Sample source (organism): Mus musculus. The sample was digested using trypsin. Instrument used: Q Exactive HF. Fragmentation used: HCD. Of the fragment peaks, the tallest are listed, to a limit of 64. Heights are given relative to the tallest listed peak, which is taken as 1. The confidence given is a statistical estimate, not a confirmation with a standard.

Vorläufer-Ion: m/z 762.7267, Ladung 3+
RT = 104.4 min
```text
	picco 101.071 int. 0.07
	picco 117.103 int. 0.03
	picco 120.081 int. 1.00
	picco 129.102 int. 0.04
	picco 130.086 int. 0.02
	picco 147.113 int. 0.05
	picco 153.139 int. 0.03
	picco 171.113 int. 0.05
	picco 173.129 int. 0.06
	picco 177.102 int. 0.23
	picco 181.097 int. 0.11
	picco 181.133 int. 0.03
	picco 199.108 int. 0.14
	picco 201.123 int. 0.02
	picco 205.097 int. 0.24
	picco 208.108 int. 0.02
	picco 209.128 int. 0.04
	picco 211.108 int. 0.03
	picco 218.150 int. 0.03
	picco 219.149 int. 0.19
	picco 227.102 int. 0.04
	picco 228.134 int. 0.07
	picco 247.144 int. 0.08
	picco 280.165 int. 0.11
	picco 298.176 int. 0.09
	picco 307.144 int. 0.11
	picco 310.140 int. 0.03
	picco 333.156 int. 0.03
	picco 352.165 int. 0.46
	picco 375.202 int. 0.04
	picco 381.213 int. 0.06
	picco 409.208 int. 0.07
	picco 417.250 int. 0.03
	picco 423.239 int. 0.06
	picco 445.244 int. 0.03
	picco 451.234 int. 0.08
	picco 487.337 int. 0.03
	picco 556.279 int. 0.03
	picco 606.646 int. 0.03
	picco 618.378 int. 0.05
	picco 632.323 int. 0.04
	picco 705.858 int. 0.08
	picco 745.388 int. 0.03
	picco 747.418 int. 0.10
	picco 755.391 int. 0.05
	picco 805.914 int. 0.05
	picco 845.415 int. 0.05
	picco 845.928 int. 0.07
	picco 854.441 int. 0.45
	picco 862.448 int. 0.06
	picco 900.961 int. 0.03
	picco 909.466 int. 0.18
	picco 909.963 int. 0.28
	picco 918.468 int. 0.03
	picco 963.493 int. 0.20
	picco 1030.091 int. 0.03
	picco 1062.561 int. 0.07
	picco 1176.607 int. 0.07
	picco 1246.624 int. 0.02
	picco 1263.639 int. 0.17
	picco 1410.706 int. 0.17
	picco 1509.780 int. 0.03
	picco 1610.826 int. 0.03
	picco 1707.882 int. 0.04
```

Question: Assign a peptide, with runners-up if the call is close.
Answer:
- GFFVQPTVFSNVTDEMRIAK (confident, 99%)

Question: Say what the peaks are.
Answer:
101.071 → imm. Q
120.081 → imm. F
129.102 → y1-H2O
130.086 → y1-NH3
147.113 → y1
171.113 → int. PT-CO
177.102 → a2
181.097 → int. PT-H2O
199.108 → int. PT
201.123 → y2-NH3
205.097 → b2
218.150 → y2
219.149 → int. FV-CO
228.134 → int. VQ
247.144 → int. FV
280.165 → int. PTV-H2O
298.176 → int. PTV
352.165 → b3
375.202 → int. FVQ
423.239 → a4
445.244 → int. PTVF
451.234 → b4
487.337 → y4
618.378 → y5
632.323 → y11 2+
705.858 → y12 2+
747.418 → y6
755.391 → y13 2+
805.914 → y14 2+
845.415 → y7-NH3
845.928 → y15-NH3 2+
854.441 → y15 2+
862.448 → y7
909.466 → y16-H2O 2+
909.963 → y16-NH3 2+
918.468 → y16 2+
963.493 → y8
1062.561 → y9
1176.607 → y10
1263.639 → y11
1410.706 → y12
1509.780 → y13
1610.826 → y14
1707.882 → y15

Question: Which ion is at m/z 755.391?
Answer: For m/z 755.391, the assignment is y13 2+: the last 13 residues (VFSNVTDEMRIAK), charge 2+.

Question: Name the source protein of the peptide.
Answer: Aldehyde dehydrogenase 1A1 (Aldh1a1, P24549), residues 379 to 398 (other genes whose proteins hold it: 1).